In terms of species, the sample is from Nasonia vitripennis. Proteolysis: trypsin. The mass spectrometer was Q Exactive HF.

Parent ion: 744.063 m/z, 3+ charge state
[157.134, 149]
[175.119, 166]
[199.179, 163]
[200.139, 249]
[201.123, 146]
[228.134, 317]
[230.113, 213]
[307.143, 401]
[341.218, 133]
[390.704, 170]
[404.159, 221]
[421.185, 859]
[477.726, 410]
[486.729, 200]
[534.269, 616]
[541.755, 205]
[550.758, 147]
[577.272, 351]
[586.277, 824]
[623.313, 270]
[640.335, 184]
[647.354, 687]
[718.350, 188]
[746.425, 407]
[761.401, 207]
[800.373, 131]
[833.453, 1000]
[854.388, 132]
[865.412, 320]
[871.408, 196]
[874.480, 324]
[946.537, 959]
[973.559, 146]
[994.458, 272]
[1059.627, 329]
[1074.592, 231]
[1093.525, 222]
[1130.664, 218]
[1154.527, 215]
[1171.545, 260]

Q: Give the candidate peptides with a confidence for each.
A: QVINNAC[Carbamidomethyl]ATQAILSVLLNC[Carbamidomethyl]K, secure, 99%

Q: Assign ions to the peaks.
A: 200.139 = a2, 201.123 = internal LS, 228.134 = b2, 230.113 = internal TQ, 307.143 = y2, 341.218 = b3, 404.159 = y3-17, 421.185 = y3, 534.269 = y4, 623.313 = b6-17, 640.335 = b6, 647.354 = y5, 746.425 = y6, 800.373 = b7, 833.453 = y7, 854.388 = b8-17, 871.408 = b8, 946.537 = y8, 1059.627 = y9, 1130.664 = y10, 1154.527 = b11-17, 1171.545 = b11

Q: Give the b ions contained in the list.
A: b2, b3, b6, b7, b8 and b11.

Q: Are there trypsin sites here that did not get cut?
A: No missed sites.

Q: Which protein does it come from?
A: Ubiquitin carboxyl-terminal hydrolase (100113979, A0A7M7GH14), residues 82 to 101.

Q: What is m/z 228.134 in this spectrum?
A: The signal at m/z 228.134 corresponds to b2, namely the first 2 residues (QV), charge 1+.